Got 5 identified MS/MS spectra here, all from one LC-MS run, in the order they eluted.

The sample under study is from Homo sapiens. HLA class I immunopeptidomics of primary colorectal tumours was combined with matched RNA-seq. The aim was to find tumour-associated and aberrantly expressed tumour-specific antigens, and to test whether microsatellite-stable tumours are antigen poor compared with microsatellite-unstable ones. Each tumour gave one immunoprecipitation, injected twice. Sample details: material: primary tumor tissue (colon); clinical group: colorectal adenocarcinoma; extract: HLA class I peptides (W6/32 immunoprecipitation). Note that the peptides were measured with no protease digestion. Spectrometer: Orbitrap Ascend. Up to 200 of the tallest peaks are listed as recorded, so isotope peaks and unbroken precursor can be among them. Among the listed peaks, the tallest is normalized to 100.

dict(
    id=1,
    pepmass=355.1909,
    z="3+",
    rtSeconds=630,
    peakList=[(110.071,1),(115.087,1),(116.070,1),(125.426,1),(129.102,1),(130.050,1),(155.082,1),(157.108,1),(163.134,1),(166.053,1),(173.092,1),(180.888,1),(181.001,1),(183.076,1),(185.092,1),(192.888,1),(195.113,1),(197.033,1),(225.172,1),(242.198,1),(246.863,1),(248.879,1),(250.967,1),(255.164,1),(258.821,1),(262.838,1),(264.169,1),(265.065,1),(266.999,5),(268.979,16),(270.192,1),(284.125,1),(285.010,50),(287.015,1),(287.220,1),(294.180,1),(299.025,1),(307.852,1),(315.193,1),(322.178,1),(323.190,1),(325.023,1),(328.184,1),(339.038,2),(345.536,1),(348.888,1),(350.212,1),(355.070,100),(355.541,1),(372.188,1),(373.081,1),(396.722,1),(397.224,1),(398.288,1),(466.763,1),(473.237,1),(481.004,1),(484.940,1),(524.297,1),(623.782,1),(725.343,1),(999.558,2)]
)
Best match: RIKETAQAM(ox) 90%
Calculated monoisotopic mass: 1062.5492 Da
Intensity explained: 3%
Backbone bonds with an ion: 5 of 8
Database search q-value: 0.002
Protein match: Exostosin-2 (EXT2, Q93063)
Protein positions: 166-174
Interpreted peaks: y_2-CH4SO = 173.092, b_2 = 270.192, b_3 = 398.288, a_2 = 242.198, b_4-H2O^2 = 255.164, b_4^2 = 264.169, y_5-CH4SO = 473.237, y_1 = 166.053, b_6^2 = 350.212, y_4-CH4SO = 372.188

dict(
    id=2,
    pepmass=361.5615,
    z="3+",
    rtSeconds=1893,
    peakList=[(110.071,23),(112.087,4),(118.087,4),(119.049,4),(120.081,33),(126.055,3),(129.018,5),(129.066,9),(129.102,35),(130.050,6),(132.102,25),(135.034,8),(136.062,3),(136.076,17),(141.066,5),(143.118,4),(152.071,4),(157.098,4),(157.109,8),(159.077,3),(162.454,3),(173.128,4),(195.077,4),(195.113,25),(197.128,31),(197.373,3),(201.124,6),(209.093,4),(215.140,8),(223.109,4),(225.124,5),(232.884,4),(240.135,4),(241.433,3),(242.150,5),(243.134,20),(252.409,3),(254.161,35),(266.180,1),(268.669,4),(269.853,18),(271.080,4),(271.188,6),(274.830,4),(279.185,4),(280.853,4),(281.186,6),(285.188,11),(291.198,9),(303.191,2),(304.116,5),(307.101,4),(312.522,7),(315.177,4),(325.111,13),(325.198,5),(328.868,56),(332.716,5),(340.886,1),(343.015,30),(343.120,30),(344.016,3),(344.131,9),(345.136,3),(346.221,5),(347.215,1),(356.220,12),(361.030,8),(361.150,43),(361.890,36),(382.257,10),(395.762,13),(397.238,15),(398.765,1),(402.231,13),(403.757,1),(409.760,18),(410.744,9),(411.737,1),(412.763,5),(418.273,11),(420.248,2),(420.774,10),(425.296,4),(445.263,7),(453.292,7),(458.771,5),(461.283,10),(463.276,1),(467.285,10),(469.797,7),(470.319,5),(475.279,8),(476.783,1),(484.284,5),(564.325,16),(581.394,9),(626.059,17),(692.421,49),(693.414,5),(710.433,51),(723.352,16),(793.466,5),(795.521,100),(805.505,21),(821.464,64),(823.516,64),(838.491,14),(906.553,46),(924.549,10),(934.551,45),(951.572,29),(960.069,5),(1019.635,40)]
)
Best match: RPKAKEIQL 99%
Calculated monoisotopic mass: 1081.6608 Da
Intensity explained: 34%
Backbone bonds with an ion: 7 of 8
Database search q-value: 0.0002
Protein match: Fibronectin type-III domain-containing protein 3A (FNDC3A, Q9Y2H6)
Protein positions: 673-681
Interpreted peaks: a_7 = 795.521, b_7 = 823.516, b_6 = 710.433, b_6-H2O = 692.421, b_8-NH3 = 934.551, b_2 = 254.161, b_8 = 951.572, y_1 = 132.102, b_7-H2O = 805.505, y_2-NH3 = 243.134, y_3-NH3 = 356.220, b_3 = 382.257, b_8-H2O^2 = 467.285, b_5 = 581.394, b_5^2 = 291.198, b_4 = 453.292, y_2-H2O = 242.150, a_4 = 425.296, R-NH3 immonium = 112.087

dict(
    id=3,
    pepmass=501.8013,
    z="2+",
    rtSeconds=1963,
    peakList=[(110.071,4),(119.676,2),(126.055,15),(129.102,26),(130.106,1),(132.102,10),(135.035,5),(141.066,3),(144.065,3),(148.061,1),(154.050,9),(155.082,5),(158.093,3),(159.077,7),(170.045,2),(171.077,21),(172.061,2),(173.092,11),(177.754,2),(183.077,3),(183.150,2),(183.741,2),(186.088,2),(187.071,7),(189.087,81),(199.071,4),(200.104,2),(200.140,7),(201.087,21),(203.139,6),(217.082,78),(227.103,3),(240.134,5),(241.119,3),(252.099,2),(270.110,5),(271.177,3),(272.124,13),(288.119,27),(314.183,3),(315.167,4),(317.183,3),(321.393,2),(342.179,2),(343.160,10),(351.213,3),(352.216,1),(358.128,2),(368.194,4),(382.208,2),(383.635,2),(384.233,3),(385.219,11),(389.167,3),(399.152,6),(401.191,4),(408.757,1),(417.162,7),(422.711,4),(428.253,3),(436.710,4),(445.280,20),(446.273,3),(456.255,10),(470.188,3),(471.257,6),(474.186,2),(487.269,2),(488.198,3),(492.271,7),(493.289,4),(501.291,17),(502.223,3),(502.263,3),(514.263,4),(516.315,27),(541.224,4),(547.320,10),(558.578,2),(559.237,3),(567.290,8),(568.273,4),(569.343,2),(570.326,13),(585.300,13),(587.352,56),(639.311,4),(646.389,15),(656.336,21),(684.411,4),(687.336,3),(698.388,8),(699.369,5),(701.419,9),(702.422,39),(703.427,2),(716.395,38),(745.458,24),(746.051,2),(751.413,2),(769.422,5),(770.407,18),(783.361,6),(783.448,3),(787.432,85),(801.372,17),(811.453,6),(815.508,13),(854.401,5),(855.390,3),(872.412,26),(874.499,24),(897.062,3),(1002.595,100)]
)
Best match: KEVVTASRL 90%
Calculated monoisotopic mass: 1001.5869 Da
Intensity explained: 17%
Backbone bonds with an ion: 6 of 8
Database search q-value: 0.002
Protein match: Transcription factor 21 (TCF21, O43680)
Protein positions: 165-173
Interpreted peaks: precursor = 1002.595, y_8 = 874.499, y_7 = 745.458, y_6 = 646.389, y_5 = 547.320, y_1 = 132.102, b_2-H2O = 240.134, precursor-NH3^2 = 493.289, y_2-NH3 = 271.177, y_4 = 446.273, b_2-NH3 = 241.119

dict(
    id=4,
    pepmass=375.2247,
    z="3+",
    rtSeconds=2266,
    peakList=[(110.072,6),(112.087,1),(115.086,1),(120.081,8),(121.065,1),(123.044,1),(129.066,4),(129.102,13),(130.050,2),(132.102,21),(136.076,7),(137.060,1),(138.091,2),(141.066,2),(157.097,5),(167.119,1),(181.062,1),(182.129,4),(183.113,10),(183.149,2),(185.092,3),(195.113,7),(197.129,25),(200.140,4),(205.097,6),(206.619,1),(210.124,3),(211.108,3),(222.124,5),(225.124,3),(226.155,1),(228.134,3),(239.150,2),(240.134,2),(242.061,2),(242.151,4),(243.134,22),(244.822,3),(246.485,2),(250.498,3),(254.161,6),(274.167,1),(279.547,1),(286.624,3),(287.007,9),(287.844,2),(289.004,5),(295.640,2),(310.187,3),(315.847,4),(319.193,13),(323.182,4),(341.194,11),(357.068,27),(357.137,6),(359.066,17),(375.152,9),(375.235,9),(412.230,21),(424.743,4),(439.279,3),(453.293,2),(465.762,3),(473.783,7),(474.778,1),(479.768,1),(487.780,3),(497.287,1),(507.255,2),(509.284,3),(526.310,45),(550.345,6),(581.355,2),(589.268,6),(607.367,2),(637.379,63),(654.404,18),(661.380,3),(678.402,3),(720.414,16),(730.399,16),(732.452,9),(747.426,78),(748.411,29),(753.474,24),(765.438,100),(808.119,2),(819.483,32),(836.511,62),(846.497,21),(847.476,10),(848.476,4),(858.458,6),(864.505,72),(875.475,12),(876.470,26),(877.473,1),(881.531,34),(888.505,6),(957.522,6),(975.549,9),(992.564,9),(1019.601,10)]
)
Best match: SPRAPKQVQL 99%
Calculated monoisotopic mass: 1122.6509 Da
Intensity explained: 53%
Backbone bonds with an ion: 8 of 9
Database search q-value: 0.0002
Protein match: Ras-related protein Rab-20 (RAB20, Q9NX57)
Protein positions: 142-151
Interpreted peaks: b_7 = 765.438, b_7-H2O = 747.426, b_8 = 864.505, b_6 = 637.379, a_8 = 836.511, b_7-NH3 = 748.411, y_2-NH3 = 243.134, y_1 = 132.102, b_4 = 412.230, b_8-H2O = 846.497, b_6^2 = 319.193, b_3 = 341.194, b_8-NH3 = 847.476, y_9-NH3 = 1019.601, b_9 = 992.564, int PRAPK = 550.345, int PR = 254.161, a_2 = 157.097, y_2-H2O = 242.151, int QV-CO = 200.140, b_8-NH3 isotope = 848.476, b_3-H2O = 323.182, int QV = 228.134, b_5 = 509.284, b_6-H2O^2 = 310.187, b_2 = 185.092, int PRAPKQ = 678.402, b_9-H2O^2 = 487.780, int RAPK = 453.293, int PK = 226.155, b_4^2 = 206.619, R-NH3 immonium = 112.087

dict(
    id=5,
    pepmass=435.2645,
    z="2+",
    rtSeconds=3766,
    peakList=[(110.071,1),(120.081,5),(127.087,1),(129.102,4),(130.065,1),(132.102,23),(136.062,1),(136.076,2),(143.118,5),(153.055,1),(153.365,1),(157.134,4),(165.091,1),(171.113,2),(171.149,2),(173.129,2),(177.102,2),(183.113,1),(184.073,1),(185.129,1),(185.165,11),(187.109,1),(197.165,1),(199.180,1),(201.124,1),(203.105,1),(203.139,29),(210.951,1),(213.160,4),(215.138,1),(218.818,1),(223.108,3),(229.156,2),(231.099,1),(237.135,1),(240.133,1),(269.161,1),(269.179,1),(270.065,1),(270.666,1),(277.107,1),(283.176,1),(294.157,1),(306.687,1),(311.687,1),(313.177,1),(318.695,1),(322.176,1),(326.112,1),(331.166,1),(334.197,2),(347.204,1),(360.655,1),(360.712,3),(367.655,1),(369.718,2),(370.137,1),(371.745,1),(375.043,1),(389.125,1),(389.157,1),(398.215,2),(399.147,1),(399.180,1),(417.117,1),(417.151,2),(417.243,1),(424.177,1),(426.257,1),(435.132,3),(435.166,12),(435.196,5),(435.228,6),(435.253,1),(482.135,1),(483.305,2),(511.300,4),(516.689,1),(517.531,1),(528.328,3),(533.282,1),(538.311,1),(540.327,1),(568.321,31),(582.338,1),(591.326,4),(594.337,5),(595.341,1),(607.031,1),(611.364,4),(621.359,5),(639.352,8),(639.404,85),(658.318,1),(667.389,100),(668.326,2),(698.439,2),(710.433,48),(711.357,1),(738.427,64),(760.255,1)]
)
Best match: GPRSLGVAL 98%
Calculated monoisotopic mass: 868.5131 Da
Intensity explained: 58%
Backbone bonds with an ion: 5 of 8
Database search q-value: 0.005
Protein match: Galactose-3-O-sulfotransferase 4 (GAL3ST4, Q96RP7)
Protein positions: 14-22
Interpreted peaks: b_7 = 667.389, b_8 = 738.427, a_8 = 710.433, b_6 = 568.321, y_2 = 203.139, y_1 = 132.102, int LG-CO = 143.118, b_5 = 511.300, b_8-H2O^2 = 360.712, b_8^2 = 369.718, b_7^2 = 334.197, a_5 = 483.305, int LG = 171.113, b_4 = 398.215, int SL-CO = 173.129, int SL = 201.124, a_6 = 540.327, y_2-H2O = 185.129, precursor-H2O^2 = 426.257, a_2 = 127.087, b_3-NH3 = 294.157, int SL-H2O = 183.113